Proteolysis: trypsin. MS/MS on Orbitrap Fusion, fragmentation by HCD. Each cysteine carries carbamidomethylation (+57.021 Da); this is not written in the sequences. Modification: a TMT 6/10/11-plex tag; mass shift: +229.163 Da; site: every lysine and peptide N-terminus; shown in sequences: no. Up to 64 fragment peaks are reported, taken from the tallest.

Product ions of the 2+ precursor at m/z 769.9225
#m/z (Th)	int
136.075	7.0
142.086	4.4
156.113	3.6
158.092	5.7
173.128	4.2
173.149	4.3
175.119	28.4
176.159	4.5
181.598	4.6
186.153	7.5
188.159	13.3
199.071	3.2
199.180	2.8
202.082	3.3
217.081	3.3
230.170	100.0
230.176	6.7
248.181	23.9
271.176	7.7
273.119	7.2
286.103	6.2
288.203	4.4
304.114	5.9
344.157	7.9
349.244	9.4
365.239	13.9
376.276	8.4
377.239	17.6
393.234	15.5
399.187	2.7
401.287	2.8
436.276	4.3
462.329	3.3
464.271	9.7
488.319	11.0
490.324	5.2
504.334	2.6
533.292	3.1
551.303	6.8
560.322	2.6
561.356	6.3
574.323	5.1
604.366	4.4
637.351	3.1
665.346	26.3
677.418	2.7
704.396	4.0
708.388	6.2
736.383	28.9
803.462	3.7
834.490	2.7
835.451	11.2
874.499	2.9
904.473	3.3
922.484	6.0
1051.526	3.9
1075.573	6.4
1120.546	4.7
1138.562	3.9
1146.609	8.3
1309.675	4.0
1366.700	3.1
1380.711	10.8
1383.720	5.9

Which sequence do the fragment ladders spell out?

Precursor: m/z 769.9225; charge: 2+; neutral mass: 1537.830 Da.

y ions read from the C-terminal end; the starting point is water plus a proton (19.018):
y1 175.119: +156.101 = R
y2 288.203: +113.084 = L/I
y3 401.287: +113.084 = L/I
y4 488.319: +87.032 = S
y6 704.396: +216.077 = a gap, perhaps D + T, or E + S
y7 803.462: +99.066 = V
y8 874.499: +71.037 = A
y10 1075.573: +201.074 = a gap, perhaps N + S
y11 1146.609: +71.036 = A
From: last y ion; to: whole peptide (MH+); difference: 392.23 = Y with the terminal +229.16

b-ion ladder, read starting at the N-terminus, from a single proton (1.007):
b1 393.234: +392.227 = Y with the terminal +229.16
b2 464.271: +71.037 = A
b3 551.303: +87.032 = S
b4 665.346: +114.043 = N
b5 736.383: +71.037 = A
b6 835.451: +99.068 = V
b7 922.484: +87.033 = S
b8 1051.526: +129.042 = E
b9 1138.562: +87.036 = S
Step from the final b ion to the whole peptide (MH+ - H2O): 382.27 = a stretch that the mass alone does not identify

Matched peptide: YASNAVSESLIR. Calculated mass: 1537.830 Da. The steps do not tell L from I, so the letters chosen there are not shown by the ladders.

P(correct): 99%
Annotated peaks:
136.075  imm. Y
158.092  y1-NH3
175.119  y1
199.071  int(SE-H2O)
202.082  int(SN)
217.081  int(SE)
230.170  cleaved tag
271.176  y2-NH3
273.119  int(ASN)
286.103  int(SES-H2O)
288.203  y2
304.114  int(SES)
344.157  int(ASNA)
365.239  a1
393.234  b1
401.287  y3
436.276  a2
464.271  b2
488.319  y4
533.292  b3-H2O
551.303  b3
637.351  a4
665.346  b4
704.396  y6
708.388  a5
736.383  b5
803.462  y7
835.451  b6
874.499  y8
904.473  b7-H2O
922.484  b7
1051.526  b8
1075.573  y10
1120.546  b9-H2O
1138.562  b9
1146.609  y11